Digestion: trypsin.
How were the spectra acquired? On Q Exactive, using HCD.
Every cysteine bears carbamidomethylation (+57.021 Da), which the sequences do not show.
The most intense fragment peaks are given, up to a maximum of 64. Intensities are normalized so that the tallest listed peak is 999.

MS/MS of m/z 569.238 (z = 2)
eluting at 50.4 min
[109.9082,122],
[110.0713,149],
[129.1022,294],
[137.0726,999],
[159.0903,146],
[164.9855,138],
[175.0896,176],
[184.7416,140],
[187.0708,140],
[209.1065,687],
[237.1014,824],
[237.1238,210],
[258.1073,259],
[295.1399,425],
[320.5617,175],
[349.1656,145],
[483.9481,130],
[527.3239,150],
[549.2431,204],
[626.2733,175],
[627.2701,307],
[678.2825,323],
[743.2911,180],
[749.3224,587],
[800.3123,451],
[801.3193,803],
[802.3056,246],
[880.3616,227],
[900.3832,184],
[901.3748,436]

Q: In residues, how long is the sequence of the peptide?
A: 10 residues in total.

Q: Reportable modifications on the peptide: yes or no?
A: No, there is none to report.

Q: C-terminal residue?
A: Arginine (R).

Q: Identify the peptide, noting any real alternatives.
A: EGAMAEENMR
Confidence in the match: very strong, 99%
Next best: n/a

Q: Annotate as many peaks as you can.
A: 187.0708 (b2); 258.1073 (b3); 549.2431 (y4); 678.2825 (y5); 749.3224 (y6); 880.3616 (y7)

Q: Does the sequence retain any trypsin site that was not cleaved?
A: Zero missed sites.

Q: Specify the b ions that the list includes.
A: b2 and b3.

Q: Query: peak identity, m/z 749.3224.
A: The ion y6 gives the peak at m/z 749.3224; it corresponds to the last 6 residues (AEENMR), charge 1+.